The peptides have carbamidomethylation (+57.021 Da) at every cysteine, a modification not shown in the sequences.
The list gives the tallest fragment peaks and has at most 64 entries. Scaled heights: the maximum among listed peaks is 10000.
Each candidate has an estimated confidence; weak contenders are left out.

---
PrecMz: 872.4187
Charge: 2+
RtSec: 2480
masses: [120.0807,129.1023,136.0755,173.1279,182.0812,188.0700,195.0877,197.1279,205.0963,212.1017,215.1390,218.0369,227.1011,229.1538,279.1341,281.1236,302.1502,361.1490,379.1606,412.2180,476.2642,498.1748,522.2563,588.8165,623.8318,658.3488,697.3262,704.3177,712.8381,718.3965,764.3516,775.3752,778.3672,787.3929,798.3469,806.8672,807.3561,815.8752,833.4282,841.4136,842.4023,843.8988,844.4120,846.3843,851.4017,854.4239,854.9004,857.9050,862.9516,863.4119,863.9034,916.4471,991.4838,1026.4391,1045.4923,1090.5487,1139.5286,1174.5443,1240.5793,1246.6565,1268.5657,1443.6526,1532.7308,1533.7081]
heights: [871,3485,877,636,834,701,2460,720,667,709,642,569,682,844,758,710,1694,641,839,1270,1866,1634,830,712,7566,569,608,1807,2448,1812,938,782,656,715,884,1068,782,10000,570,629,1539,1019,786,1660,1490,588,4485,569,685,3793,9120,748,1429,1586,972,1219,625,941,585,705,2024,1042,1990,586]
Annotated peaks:
195.0877 b2+
302.1502 y3-H2O+
476.2642 y4+
498.1748 b5+
623.8318 y11++
704.3177 b13-NH3++
712.8381 b13++
718.3965 y6+
775.3752 y14++
798.3469 b15-NH3++
806.8672 b15++
843.8988 y15++
863.4119 p-H2O++
863.9034 p-NH3++
916.4471 y8-H2O+
991.4838 y9+
1026.4391 b10+
1090.5487 y10+
1139.5286 b11+
1240.5793 a12+
1246.6565 y11+
1268.5657 b12+
1532.7308 y14-NH3+
Hits:
1) GHGMDRVGSEIERMGL 0.99
Modifications: none
Chemical formula: C70H118N24O24S2
Matched intensity: 50%
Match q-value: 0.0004
Neutral mass: 1742.823 Da
Residues the ladder does not order: G3-D5, G8-E10, M14-G15

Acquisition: Sampled organism(s): Homo sapiens. Anti-HA immunoprecipitation from HEK 293T cells; S-trap digestion with chymotrypsin, reduction and alkylation, Oasis HLB cleanup; nanoAcquity nanoLC on Q Exactive Plus, DDA Top10; Proteome Discoverer search for arginine methylation. Experimental condition: strain: HEK 293T; extract: chymotrypsin digest. Peptides were generated by digestion with chymotrypsin. The method of fragmentation was HCD.